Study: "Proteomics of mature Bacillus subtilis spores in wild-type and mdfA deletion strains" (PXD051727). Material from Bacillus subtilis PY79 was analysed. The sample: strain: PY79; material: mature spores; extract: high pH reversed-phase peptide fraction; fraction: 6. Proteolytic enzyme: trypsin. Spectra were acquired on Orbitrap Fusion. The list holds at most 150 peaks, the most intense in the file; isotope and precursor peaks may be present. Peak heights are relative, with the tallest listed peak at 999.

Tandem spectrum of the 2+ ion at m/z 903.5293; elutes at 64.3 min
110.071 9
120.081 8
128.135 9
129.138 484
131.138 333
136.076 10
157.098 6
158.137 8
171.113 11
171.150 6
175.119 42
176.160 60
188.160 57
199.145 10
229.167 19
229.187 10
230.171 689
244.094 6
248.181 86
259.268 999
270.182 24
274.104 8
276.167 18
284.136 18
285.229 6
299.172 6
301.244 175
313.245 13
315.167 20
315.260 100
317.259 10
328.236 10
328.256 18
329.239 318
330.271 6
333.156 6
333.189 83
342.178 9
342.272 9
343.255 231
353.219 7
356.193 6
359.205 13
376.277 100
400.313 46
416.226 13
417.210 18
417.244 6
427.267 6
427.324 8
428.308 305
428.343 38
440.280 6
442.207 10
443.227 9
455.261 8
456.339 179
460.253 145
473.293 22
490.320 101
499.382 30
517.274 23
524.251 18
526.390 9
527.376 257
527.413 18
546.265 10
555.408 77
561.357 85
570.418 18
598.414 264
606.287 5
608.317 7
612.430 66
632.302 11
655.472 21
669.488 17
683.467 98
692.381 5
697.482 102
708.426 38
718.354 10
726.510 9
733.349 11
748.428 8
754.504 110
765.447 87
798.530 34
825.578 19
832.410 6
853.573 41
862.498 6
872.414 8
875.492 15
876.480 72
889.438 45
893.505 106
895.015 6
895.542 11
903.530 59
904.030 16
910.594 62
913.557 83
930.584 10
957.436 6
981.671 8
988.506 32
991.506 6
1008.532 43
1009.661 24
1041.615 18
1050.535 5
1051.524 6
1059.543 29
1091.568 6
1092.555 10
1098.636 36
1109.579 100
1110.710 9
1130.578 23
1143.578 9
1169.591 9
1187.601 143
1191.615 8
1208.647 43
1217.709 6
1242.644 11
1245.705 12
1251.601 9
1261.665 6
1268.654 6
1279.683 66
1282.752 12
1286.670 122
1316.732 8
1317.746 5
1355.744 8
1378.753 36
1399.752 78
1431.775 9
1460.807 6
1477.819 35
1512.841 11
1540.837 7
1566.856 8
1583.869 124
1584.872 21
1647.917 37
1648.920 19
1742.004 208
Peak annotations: 376.277 -> y1 +K(+229.16), 490.320 -> y2 +N, 561.357 -> y3 +A, 708.426 -> y4 +F, 765.447 -> y5 +G, 893.505 -> y6 +Q, 1008.532 -> y7 +D, 1109.579 -> y8 +T, 1208.647 -> y9 +V, 1279.683 -> y10 +A, 1378.753 -> y11 +V, 1477.819 -> y12 +V, 329.239 -> b1 +(+229.16)-V, 428.308 -> b2 +V, 527.376 -> b3 +V, 598.414 -> b4 +A, 697.482 -> b5 +V, 798.530 -> b6 +T, 913.557 -> b7 +D, 1041.615 -> b8 +Q, 1098.636 -> b9 +G, 1245.705 -> b10 +F, 1316.732 -> b11 +A, 473.293 -> y2-NH3, 876.480 -> y6-NH3, 991.506 -> y7-NH3, 1091.568 -> y8-H2O, 1092.555 -> y8-NH3, 1191.615 -> y9-NH3, 1261.665 -> y10-H2O, 1460.807 -> y12-NH3, 895.542 -> b7-H2O, 301.244 -> a1, 400.313 -> a2, 499.382 -> a3, 570.418 -> a4, 669.488 -> a5, 1217.709 -> a10, 895.015 -> prec-NH3++, 903.530 -> prec++, 270.182 -> internal VVA, 333.156 -> internal QGF, 120.081 -> imm. F, 230.171 -> tag ion, 128.135 -> reporter, 129.138 -> reporter, 131.138 -> reporter, 904.030 -> prec++ isotope, 1317.746 -> b11 isotope
Peptide call: (+229.16)-VVVAVTDQGFANK(+229.16)
Probability correct: 99%
Modifications: a TMT 6/10/11-plex tag on the N-terminus and a TMT 6/10/11-plex tag on K13
Chemical formula: C76[13C]8H138N18[15N]2O23
Calculated monoisotopic mass: 1805.0453 Da
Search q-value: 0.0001
Protein: RNA-binding protein YlxQ (rulQ, P32729)
Location: 82-94
Species: Bacillus subtilis